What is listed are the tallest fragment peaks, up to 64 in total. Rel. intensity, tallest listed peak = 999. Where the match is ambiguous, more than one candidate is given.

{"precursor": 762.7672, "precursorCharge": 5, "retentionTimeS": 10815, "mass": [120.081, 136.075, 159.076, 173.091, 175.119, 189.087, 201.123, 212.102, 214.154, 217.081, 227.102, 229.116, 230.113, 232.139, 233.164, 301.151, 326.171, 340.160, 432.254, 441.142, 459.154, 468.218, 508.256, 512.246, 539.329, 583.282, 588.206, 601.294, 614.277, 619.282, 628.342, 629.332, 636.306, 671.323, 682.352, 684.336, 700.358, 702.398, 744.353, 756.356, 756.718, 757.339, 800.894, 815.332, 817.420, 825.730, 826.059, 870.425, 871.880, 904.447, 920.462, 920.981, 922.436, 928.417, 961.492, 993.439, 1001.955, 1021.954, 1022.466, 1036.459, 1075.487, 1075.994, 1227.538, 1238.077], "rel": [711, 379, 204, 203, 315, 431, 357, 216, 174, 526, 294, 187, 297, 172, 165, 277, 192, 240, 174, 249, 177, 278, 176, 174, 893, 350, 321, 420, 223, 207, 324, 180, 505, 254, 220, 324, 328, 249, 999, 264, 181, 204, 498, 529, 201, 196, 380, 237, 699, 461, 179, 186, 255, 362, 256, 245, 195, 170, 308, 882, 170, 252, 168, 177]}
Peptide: SAAATQAVPAPNQQPEVFC[Carbamidomethyl]NQIFINNEWHDAVSR
Reliability: 0.90
Formula: C166H249N49O53S | Error: -0.5 ppm | Matched intensity: 45% | Source protein: Aldehyde dehydrogenase, mitochondrial (ALDH2, P05091) | Neutral mass: 3808.800 Da
Annotated peaks:
y12++ 744.353
imm. F 120.081
int. PAPNQQ 636.306
y13++ 800.894
b7 601.294
y20+++ M+1 826.059
b7-H2O 583.282
b8 700.358
y6 684.336
y1 175.119
b3 230.113
int. PNQQ 468.218
b4 301.151
y17++ M+1 1075.994
y16-NH3++ 993.439
int. PNQ 340.160
y7 870.425
y10++ 614.277
b8-H2O 682.352
b3-H2O 212.102
b2 159.076
y20+++ 825.730
y16++ 1001.955
int. PEV 326.171
y20++ 1238.077
y4 432.254
b6-H2O 512.246
y17++ 1075.487
y10 1227.538

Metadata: Organism of origin: Homo sapiens. Conditions of this sample: material: colorectal tissue, microdissected cells (FFPE); clinical group: adenoma. The method of fragmentation was HCD.